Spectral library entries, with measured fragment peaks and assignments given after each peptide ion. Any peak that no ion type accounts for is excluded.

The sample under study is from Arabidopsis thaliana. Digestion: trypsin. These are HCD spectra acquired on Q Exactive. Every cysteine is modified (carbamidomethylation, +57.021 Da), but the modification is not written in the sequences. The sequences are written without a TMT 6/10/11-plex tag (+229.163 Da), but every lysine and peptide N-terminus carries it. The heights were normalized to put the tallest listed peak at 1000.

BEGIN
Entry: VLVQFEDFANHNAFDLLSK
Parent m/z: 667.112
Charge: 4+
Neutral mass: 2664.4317
|MZ|intensity|annotation|
|-----|-----|-----|
|110.071|203|immonium H|
|120.080|517|immonium F|
|201.123|40|internal-LS|
|224.114|27|internal-NH-CO|
|230.169|158|whole tag|
|252.109|48|internal-NH|
|263.103|34|internal-DF|
|277.116|24|internal-FE|
|301.243|45|a1|
|323.148|24|internal-ANH|
|329.238|106|b1|
|376.274|261|y1|
|392.145|34|internal-FED|
|442.321|243|b2|
|463.306|1000|y2|
|541.388|284|b3|
|576.389|272|y3|
|669.447|261|b4|
|689.475|60|y4|
|756.887|20|b11-NH3++|
|765.401|54|b11++|
|804.505|51|y5|
|813.910|54|b12-NH3++|
|816.519|63|b5|
|822.418|161|b12++|
|849.431|36|b13-NH3++|
|857.935|96|b13++|
|945.561|38|b6|
|980.467|97|b15-NH3++|
|988.986|151|b15++|
|989.485|218|b15++ isotope|
|1060.583|124|b7|
|1207.652|53|b8|
|1278.685|59|b9|
|1392.732|97|b10|
END
Match confidence: very high, 99%